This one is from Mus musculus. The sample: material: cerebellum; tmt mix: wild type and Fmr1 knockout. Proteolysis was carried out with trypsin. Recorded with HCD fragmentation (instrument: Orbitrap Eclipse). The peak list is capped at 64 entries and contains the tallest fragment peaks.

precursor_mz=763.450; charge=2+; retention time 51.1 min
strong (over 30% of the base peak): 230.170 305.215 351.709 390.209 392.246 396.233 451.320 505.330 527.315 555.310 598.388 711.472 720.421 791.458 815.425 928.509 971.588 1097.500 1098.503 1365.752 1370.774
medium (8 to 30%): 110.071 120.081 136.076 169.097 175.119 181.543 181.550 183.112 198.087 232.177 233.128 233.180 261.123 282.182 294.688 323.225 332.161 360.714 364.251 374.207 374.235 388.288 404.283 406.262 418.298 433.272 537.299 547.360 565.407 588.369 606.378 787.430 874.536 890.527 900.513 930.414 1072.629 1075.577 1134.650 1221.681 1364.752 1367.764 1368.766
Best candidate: [TMTpro]-SYPYLFK[TMTpro]
Assignment confidence: almost certain
Mods: a TMTpro tag on the N-terminus and a TMTpro tag on K7 | Formula: C63[13C]14H114N10[15N]4O17 | Calculated monoisotopic mass: 1524.8837 Da | Matched intensity: 42% | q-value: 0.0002 | Protein match: Serine/threonine-protein kinase SMG1 (Smg1, Q8BKX6) | Taxon: Mus musculus | Residues the ladder does not order: none
Interpreted peaks: imm F (120.081); imm Y (136.076); tag ion (305.215); a1 (364.251); int PYL (374.207); b1 (392.246); y1 (451.320); a2 (527.315); b2-H2O (537.299); b2 (555.310); y2 (598.388); y3 (711.472); a4 (787.430); b4 (815.425); y4 (874.536); a5 (900.513); b5 (928.509); y5 (971.588); b6 (1075.577); y6 (1134.650)